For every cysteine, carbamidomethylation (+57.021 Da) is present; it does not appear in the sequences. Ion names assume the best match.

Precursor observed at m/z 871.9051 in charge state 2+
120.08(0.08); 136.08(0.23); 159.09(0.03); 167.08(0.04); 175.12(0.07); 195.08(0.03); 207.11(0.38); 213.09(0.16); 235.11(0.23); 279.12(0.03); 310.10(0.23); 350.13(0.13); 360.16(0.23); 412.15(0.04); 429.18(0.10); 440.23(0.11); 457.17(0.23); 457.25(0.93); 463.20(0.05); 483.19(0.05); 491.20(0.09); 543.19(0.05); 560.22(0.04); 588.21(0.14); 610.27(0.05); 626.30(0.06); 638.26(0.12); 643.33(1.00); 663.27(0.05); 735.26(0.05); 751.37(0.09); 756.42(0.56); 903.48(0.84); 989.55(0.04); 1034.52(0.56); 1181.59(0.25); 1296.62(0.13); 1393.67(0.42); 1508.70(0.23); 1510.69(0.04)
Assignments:
175.12  y1 +R
457.25  y4 +PNA
643.33  y5 +W
756.42  y6 +I
903.48  y7 +F
1034.52  y8 +M
1181.59  y9 +F
1296.62  y10 +D
1393.67  y11 +P
1508.70  y12 +S[Formyl]
235.11  b2 +AY
350.13  b3 +S[Formyl]
440.23  y4-NH3
626.30  y5-NH3
429.18  b4-H2O
207.11  a2
195.08  internal S[Formyl]P-H2O
213.09  internal S[Formyl]P
360.16  internal PDF
491.20  internal PDFM
638.26  internal PDFMF
120.08  F immonium
136.08  Y immonium
159.09  W immonium
Candidate: AYS[Formyl]PDFMFIWPNAR
Estimated probability: 0.90
Mods: formylation on S3 | Calculated monoisotopic mass: 1741.7923 Da | Share of listed intensity explained: 85% | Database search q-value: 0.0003 | Measured neutral mass: 1741.796 Da

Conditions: Sample: Arabidopsis thaliana. Recorded for this sample: strain: Col-0; material: root; treatment: biotin 150 µM, 1 h; extract: streptavidin pull-down of biotinylated proteins. Proteins were cut into peptides with trypsin. The instrument used was Q Exactive HF. Charge deconvolution was applied to those fragments whose charge was readable.